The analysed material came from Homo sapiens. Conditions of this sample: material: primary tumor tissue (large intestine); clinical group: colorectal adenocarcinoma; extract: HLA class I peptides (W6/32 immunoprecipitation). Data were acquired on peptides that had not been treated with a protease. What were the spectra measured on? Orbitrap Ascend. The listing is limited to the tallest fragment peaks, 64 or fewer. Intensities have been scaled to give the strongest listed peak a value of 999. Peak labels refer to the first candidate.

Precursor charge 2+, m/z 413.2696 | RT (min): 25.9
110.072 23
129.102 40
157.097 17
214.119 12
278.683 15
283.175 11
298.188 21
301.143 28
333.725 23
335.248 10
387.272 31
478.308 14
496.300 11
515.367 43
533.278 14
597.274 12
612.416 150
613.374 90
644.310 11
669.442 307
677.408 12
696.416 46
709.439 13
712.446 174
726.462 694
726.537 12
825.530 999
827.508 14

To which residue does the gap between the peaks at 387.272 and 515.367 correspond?
For a gap of 128.095, the match is lysine (K), with residue mass 128.095.

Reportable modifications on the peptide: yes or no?
No modifications to list.

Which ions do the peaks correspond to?
387.272 y(3) +RVL
515.367 y(4) +K
612.416 y(5) +P
669.442 y(6) +G
726.462 y(7) +G
157.097 b(2) +VG
214.119 b(3) +G
298.188 b(6)^2 +PKR
709.439 y(7)-NH3
677.408 b(7)-NH3
129.102 a(2)
825.530 p
283.175 internal GPK

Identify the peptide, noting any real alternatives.
VGGPKRVL [high, 99%]

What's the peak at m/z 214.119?
m/z 214.119 = b(3); the first 3 residues (VGG), charge 1+.